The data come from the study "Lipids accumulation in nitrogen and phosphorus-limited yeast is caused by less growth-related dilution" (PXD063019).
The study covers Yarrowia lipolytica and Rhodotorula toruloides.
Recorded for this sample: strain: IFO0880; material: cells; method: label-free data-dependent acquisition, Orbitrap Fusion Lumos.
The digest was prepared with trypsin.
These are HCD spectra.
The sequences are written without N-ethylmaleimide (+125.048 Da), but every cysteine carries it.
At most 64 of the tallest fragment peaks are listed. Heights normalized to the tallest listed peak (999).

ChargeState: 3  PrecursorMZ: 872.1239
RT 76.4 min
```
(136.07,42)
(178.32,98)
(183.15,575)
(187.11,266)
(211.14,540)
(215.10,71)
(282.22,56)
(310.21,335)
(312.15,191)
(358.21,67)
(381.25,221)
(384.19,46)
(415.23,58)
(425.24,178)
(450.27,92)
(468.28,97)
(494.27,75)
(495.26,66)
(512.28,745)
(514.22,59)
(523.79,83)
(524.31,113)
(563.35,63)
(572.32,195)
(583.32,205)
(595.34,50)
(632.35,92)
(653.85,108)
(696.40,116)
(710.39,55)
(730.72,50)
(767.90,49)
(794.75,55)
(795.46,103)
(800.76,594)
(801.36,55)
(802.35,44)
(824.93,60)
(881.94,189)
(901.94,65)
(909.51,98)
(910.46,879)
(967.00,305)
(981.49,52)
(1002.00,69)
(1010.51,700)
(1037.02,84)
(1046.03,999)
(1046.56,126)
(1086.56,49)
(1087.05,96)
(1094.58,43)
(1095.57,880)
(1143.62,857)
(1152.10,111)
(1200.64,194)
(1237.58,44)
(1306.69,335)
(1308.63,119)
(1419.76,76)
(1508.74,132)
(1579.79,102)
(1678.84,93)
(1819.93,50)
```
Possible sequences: {"DVPIVASIGNNDIYPHNVLAPGPNK": "99%"}
Molecular formula: C117H184N32O36; Calculated mass: 2613.3551 Da; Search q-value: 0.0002; Order taken from the database: D1-V2, P23-K25
Peak identities: y3+ = 358.21 | y4+ = 415.23 | y5+ = 512.28 | y6+ = 583.32 | y7+ = 696.40 | y9+ = 909.51 | y10++ = 523.79 | y11+ = 1143.62 | y11++ = 572.32 | y12+ = 1306.69 | y12++ = 653.85 | y13+ = 1419.76 | y13++ = 710.39 | y14++ = 767.90 | y15++ = 824.93 | y16++ = 881.94 | y18++ = 967.00 | y19++ = 1010.51 | y20++ = 1046.03 | y21++ = 1095.57 | y22++ = 1152.10 | y23++ = 1200.64 | y23+++ = 800.76 | b2+ = 215.10 | b3+ = 312.15 | b4+ = 425.24 | b5+ = 524.31 | b6+ = 595.34 | b8+ = 795.46 | b17++ = 910.46 | y5-NH3+ = 495.26 | y19-NH3++ = 1002.00 | y20-H2O++ = 1037.02 | y21-H2O++ = 1086.56 | y21-NH3++ = 1087.05 | b17-NH3++ = 901.94 | a2+ = 187.11 | internal-PI-CO = 183.15 | internal-PI = 211.14 | internal-VPI = 310.21 | internal-PIVA = 381.25 | internal-PIVAS = 468.28 | internal-PHNVLA = 632.35 | imm Y = 136.07